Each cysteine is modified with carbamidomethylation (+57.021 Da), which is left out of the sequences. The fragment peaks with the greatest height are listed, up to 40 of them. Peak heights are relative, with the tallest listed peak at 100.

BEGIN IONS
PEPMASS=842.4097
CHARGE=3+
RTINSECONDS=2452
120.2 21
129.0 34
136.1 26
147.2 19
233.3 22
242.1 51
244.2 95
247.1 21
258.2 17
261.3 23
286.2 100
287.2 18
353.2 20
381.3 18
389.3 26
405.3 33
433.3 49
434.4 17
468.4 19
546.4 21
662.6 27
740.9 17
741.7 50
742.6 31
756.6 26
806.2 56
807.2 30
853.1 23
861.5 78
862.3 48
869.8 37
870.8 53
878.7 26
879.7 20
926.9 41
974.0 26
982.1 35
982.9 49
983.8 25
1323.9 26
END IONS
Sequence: ADVFIQLQGTEGSSDVHCLSHPK [0.99]
Mods: only the fixed ones
Matched intensity: 49%
Bond coverage: 13 of 22
Observed mass: 2524.207 Da
Residues the ladder does not order: A1-V3, G9-E11, G12-V16, C18-L19
Peak annotations: 147.2 = y1 | 244.2 = y2 | 381.3 = y3 | 468.4 = y4 | 741.7 = y6 | 878.7 = y7 | 1323.9 = y12 | 662.6 = y12++ | 806.2 = y15++ | 869.8 = y16++ | 926.9 = y17++ | 286.2 = b3 | 433.3 = b4 | 546.4 = b5 | 258.2 = a3 | 120.2 = imm F | 434.4 = b4 isotope | 742.6 = y6 isotope

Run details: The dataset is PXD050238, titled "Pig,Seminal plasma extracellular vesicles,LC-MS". Source species: Sus scrofa domesticus. Recorded for this sample: strain: Yorkshire; material: seminal plasma extracellular vesicles; extract: ultracentrifugation-isolated vesicles, urea lysis, FASP trypsin digest. The digestion used trypsin. Instrument and fragmentation method: Orbitrap Fusion, HCD. The fragment scans are low resolution (about ±0.5 m/z).